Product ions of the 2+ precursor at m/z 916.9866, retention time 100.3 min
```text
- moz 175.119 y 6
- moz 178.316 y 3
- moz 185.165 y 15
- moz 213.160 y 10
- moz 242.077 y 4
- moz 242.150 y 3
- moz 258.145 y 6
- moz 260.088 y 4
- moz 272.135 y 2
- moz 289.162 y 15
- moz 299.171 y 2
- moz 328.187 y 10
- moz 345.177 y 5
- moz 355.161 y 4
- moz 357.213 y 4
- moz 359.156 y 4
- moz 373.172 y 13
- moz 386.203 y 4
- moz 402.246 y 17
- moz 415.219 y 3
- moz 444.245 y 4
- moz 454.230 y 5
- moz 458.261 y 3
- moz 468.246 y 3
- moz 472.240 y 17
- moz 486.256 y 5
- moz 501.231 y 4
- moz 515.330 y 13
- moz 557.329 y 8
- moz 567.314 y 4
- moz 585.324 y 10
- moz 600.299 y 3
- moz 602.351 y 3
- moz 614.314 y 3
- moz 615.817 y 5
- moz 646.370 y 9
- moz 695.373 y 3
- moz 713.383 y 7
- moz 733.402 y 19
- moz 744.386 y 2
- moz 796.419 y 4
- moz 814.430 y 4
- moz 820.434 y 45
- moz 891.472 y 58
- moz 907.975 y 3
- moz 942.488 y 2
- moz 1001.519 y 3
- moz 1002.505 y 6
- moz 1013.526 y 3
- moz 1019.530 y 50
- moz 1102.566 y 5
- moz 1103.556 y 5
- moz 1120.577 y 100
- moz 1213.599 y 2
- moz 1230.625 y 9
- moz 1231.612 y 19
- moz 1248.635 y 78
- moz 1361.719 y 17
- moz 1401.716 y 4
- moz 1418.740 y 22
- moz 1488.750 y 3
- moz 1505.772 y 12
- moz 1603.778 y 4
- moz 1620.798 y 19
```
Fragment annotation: 175.12 -> y1 +R, 289.16 -> y2 +N, 402.25 -> y3 +L, 515.33 -> y4 +L, 646.37 -> y5 +M, 733.40 -> y6 +S, 820.43 -> y7 +S, 891.47 -> y8 +A, 1019.53 -> y9 +Q, 1120.58 -> y10 +T, 1248.64 -> y11 +Q, 1361.72 -> y12 +L, 1418.74 -> y13 +G, 1505.77 -> y14 +S, 1620.80 -> y15 +D, 213.16 -> b2 +VL, 328.19 -> b3 +D, 415.22 -> b4 +S, 472.24 -> b5 +G, 585.32 -> b6 +L, 713.38 -> b7 +Q, 814.43 -> b8 +T, 942.49 -> b9 +Q, 1013.53 -> b10 +A, 272.14 -> y2-NH3, 1001.52 -> y9-H2O, 1002.51 -> y9-NH3, 1102.57 -> y10-H2O, 1103.56 -> y10-NH3, 1230.63 -> y11-H2O, 1231.61 -> y11-NH3, 615.82 -> y11-H2O^2+, 1401.72 -> y13-NH3, 1488.75 -> y14-NH3, 744.39 -> y14-H2O^2+, 1603.78 -> y15-NH3, 454.23 -> b5-H2O, 567.31 -> b6-H2O, 695.37 -> b7-H2O, 796.42 -> b8-H2O, 185.17 -> a2, 444.25 -> a5, 557.33 -> a6, 907.98 -> precursor-H2O^2+, 242.08 -> internal-DSG-H2O, 242.15 -> internal-LQ, 258.15 -> internal-SGL, 260.09 -> internal-DSG, 299.17 -> internal-GLQ, 373.17 -> internal-LDSG, 386.20 -> internal-SGLQ
Suggested sequence: VLDSGLQTQASSMLLNR, fairly confident, 90%
Monoisotopic mass: 1831.9462 Da
Intensity explained: 94%
Observed mass: 1831.959 Da
Stretches of unproven order: V1-L2

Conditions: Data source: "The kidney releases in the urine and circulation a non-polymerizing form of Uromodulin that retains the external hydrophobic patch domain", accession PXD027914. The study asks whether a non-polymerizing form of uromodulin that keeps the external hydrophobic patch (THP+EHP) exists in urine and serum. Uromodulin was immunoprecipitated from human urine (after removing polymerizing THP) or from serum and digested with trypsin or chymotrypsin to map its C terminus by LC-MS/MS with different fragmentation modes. Recorded for this sample: organism: Homo sapiens; method: Orbitrap Fusion Lumos, trypsin digest, EThcD. Proteolytic enzyme: trypsin. Fragment ions were generated by HCD.